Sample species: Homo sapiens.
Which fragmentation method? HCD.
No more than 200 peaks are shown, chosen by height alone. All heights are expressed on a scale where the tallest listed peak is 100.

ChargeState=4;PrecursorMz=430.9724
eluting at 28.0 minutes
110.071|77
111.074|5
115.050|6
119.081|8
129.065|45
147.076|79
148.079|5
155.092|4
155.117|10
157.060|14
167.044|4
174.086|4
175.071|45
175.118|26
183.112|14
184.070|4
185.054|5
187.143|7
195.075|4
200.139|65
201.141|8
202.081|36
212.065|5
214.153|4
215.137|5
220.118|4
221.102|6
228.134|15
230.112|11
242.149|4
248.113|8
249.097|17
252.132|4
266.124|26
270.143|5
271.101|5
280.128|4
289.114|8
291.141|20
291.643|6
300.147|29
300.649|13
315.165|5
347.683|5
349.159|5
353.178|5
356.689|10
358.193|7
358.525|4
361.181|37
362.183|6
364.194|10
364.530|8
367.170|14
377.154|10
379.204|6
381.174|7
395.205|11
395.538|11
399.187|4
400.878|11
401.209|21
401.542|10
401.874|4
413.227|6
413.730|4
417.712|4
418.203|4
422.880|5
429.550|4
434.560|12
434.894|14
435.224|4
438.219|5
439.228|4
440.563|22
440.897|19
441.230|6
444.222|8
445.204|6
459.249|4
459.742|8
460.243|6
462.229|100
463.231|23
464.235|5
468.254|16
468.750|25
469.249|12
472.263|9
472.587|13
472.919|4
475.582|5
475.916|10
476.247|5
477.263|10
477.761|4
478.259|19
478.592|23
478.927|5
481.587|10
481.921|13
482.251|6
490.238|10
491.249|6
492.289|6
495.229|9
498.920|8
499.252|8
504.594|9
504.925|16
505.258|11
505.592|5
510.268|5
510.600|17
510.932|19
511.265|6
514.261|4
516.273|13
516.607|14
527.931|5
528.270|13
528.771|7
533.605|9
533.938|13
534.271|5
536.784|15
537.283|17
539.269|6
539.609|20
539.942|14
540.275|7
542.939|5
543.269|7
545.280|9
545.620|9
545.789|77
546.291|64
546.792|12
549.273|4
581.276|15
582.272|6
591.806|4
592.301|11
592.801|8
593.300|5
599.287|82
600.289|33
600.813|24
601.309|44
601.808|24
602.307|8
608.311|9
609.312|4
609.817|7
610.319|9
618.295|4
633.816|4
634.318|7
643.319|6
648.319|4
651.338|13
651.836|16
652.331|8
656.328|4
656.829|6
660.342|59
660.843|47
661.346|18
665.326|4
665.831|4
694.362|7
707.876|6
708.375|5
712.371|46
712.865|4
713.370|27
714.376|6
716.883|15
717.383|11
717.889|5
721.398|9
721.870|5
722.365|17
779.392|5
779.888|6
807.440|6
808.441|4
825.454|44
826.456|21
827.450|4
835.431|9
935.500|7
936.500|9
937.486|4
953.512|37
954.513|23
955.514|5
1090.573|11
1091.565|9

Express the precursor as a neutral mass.
1719.860 Da [(m/z − 1.00728) × 4].

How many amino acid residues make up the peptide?
Length: 15 residues.

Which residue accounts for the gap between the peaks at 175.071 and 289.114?
The spacing comes out at 114.043. That corresponds to asparagine (N), residue mass 114.043.

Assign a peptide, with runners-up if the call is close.
1. SSNLTQHQLLHTGER - 99%

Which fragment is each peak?
110.07: imm. H, 111.07: imm. H M+1, 147.08: a2, 148.08: a2 M+1, 157.06: b2-H2O, 174.09: int SN-CO, 175.07: b2, 175.12: y1, 184.07: int SN-H2O, 187.14: int LT-CO, 200.14: int NL-CO, 201.14: int NL-CO M+1, 202.08: int SN, 214.15: int QL-CO, 215.14: int LT, 228.13: int NL, 230.11: int TQ, 242.15: int QL, 266.12: int QH, 271.10: b3-H2O, 289.11: b3, 291.14: y5-H2O++, 291.64: y5-H2O++ M+1, 300.15: y5++, 300.65: y5++ M+1, 315.17: int SNL, 347.68: y6-H2O++, 349.16: int TQH-H2O, 356.69: y6++, 361.18: y3, 362.18: y3 M+1, 364.19: y9+++, 364.53: y9+++ M+1, 367.17: int TQH, 379.20: int HQL, 413.23: y7++, 413.73: y7++ M+1, 440.56: y11+++, 440.90: y11+++ M+1, 441.23: y11+++ M+2, 444.22: y4-H2O, 445.20: y4-NH3, 462.23: y4, 463.23: y4 M+1, 464.24: y4 M+2, 468.25: y8-H2O++, 468.75: y8-NH3++, 469.25: y8-NH3++ M+1, 477.26: y8++, 477.76: y8++ M+1, 478.26: y12+++, 478.59: y12+++ M+1, 478.93: y12+++ M+2, 492.29: int HQLL, 495.23: int TQHQ, 516.27: y13+++, 516.61: y13+++ M+1, 536.78: y9-H2O++, 537.28: y9-H2O++ M+1, 545.28: y14+++, 545.79: y9++, 546.29: y9++ M+1, 546.79: y9++ M+2, 581.28: y5-H2O, 599.29: y5, 600.29: y5 M+1, 600.81: y10-H2O++, 601.31: y10-NH3++, 601.81: y10-NH3++ M+1, 602.31: y10-NH3++ M+2, 609.82: y10++, 610.32: y10++ M+1, 651.34: y11-H2O++, 651.84: y11-H2O++ M+1, 660.34: y11++, 660.84: y11++ M+1, 661.35: y11++ M+2, 694.36: y6-H2O, 707.88: y12-H2O++, 708.38: y12-H2O++ M+1, 712.37: y6, 713.37: y6 M+1, 714.38: y6 M+2, 716.88: y12++, 717.38: y12++ M+1, 717.89: y12++ M+2, 807.44: y7-H2O, 808.44: y7-H2O M+1, 825.45: y7, 826.46: y7 M+1, 935.50: y8-H2O, 953.51: y8, 954.51: y8 M+1, 955.51: y8 M+2, 1090.57: y9

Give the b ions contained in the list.
b2 and b3.

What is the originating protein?
Zinc finger protein 324A (ZNF324, O75467), residues 437 to 451 (other genes whose proteins hold it: 1).

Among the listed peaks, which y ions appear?
y1, y3, y4, y5, y6, y7, y8, y9, y10, y11, y12, y13 and y14.